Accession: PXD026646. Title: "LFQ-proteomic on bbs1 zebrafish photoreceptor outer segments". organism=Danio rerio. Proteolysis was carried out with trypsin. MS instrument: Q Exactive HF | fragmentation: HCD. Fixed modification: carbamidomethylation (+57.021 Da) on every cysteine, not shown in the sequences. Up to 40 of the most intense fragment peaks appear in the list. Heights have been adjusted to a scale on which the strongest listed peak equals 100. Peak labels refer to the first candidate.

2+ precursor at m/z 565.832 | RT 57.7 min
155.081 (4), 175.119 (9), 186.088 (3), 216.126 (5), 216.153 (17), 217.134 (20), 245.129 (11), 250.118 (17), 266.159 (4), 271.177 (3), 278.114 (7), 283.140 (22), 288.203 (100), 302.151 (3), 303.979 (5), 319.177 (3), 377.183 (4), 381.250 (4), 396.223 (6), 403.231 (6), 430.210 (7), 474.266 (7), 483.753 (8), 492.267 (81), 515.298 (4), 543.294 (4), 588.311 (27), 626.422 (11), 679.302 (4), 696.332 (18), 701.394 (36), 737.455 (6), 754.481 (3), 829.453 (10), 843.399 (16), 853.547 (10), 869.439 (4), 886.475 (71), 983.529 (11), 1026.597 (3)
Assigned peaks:
| m/z | ion |
|---|---|
| 626.422 | y6 |
| 754.481 | y7 |
| 853.547 | y8 |
| 278.114 | b2 |
| 377.183 | b3 |
| 737.455 | y7-NH3 |
| 250.118 | a2 |
Interpretation: NYVQPLVAVK
How sure: 90%
Other candidates: none close
Modified residues: none
Intensity explained: 10%
Cleavages seen: 3 of 9
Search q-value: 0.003
From protein: Sodium/potassium-transporting ATPase subunit beta (atp1b3b, Q9DGI4)
Position in protein: 222-231
Taxon: Danio rerio
Observed mass: 1129.649 Da
Order not fixed by the main ion series: N1-Y2, P5-K10
Further peaks fit a co-eluting peptide: FPGQLNADLR (2+), giving y1 175.119, b2 245.129, y2 288.203, b3 302.151, y3 403.231, b4 430.210, y4 474.266, b5 543.294, y5 588.311, y6 701.394, y7 829.453, b8 843.399, y8 886.475, y9 983.529